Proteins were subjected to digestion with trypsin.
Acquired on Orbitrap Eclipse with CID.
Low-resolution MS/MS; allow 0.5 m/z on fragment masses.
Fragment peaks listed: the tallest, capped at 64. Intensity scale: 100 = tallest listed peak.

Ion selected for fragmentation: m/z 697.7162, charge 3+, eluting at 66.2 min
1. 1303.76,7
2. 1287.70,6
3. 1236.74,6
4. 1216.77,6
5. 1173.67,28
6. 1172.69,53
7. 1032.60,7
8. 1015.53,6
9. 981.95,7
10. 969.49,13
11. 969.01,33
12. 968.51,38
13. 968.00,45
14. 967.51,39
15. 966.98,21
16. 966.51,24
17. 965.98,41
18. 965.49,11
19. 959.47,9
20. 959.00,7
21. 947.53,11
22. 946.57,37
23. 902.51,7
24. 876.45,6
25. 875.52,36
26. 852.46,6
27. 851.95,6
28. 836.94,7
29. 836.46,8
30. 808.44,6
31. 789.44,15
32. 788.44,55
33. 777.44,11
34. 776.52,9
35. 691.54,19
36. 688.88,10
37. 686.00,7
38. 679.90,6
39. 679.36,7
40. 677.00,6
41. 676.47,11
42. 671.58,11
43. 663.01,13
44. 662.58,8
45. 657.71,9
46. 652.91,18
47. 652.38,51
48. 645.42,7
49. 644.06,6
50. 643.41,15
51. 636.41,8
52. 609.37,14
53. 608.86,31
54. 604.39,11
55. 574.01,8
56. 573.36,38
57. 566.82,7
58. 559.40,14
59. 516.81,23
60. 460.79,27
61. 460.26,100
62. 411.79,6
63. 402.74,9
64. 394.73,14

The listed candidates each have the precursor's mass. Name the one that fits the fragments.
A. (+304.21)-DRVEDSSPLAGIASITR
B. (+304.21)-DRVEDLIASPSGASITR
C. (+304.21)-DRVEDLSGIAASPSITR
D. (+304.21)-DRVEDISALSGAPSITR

Candidate B: (+304.21)-DRVEDLIASPSGASITR. For the b and y ions, the match counts are 13 for A, 22 for B, 13 for C and 16 for D.

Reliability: 99%
Peak assignments: 394.73: y8^2, 402.74: b4^2, 460.26: b5^2, 516.81: b6^2, 559.40: b2-NH3, 573.36: b7^2, 604.39: y6, 608.86: b8^2, 643.41: b9-H2O^2, 652.38: b9^2, 691.54: y7, 776.52: a4, 788.44: y8, 789.44: y8 M+1, 808.44: b13^2, 836.46: y16^2, 851.95: b14^2, 875.52: y9, 876.45: y9 M+1, 902.51: b5-NH3, 946.57: y10, 947.53: y10 M+1, 959.47: b16^2, 1015.53: b6-NH3, 1032.60: b6, 1172.69: y12, 1173.67: y12 M+1, 1216.77: b8, 1287.70: y13, 1303.76: b9